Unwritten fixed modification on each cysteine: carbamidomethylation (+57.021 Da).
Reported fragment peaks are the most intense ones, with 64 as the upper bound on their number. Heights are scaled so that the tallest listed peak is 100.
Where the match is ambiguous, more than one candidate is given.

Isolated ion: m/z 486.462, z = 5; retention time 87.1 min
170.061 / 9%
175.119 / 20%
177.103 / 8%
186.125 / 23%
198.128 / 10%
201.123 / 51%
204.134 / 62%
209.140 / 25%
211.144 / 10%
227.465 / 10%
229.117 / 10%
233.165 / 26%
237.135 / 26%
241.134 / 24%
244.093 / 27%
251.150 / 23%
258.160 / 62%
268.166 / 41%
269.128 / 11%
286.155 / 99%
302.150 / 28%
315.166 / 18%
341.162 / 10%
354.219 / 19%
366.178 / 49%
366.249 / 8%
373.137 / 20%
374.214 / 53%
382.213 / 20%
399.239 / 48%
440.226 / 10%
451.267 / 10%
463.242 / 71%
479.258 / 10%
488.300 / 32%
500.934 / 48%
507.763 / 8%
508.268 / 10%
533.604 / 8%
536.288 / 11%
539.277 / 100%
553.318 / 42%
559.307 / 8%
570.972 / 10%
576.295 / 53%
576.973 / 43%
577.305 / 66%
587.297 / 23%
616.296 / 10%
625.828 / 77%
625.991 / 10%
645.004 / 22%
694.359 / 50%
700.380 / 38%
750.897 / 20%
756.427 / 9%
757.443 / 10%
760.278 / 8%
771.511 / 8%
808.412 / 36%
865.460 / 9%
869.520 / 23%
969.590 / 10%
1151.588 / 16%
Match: WVLPGFIDLHVHLREPGEEGK [99%]
Elemental formula: C113H170N30O30 | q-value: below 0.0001 | Species: Myxococcus xanthus
Fragment ions: {"204.134": "y2", "616.296": "y6", "507.763": "y9^2", "1151.588": "y10", "576.295": "y10^2", "625.828": "y11^2", "694.359": "y12^2", "463.242": "y12^3", "750.897": "y13^2", "500.934": "y13^3", "808.412": "y14^2", "539.277": "y14^3", "576.973": "y15^3", "625.991": "y16^3", "645.004": "y17^3", "286.155": "b2", "399.239": "b3", "553.318": "b5", "700.380": "b6", "186.125": "y2-H2O", "315.166": "y3-H2O", "258.160": "a2", "201.123": "int. ID-CO", "209.140": "int. HV-CO", "211.144": "int. LP", "229.117": "int. ID", "237.135": "int. HV", "251.150": "int. LH", "268.166": "int. LPG", "302.150": "int. PGF", "366.178": "int. DLH", "373.137": "int. GEEG", "440.226": "int. REPG", "479.258": "int. IDLH", "577.305": "y15^3 iso1"}

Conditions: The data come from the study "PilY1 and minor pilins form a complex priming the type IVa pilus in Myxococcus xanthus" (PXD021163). Source organism: Myxococcus xanthus DK 1622. Sample details: strain: DK1622 derivative. Enzymatic digestion was performed using trypsin. Data acquired on Q Exactive.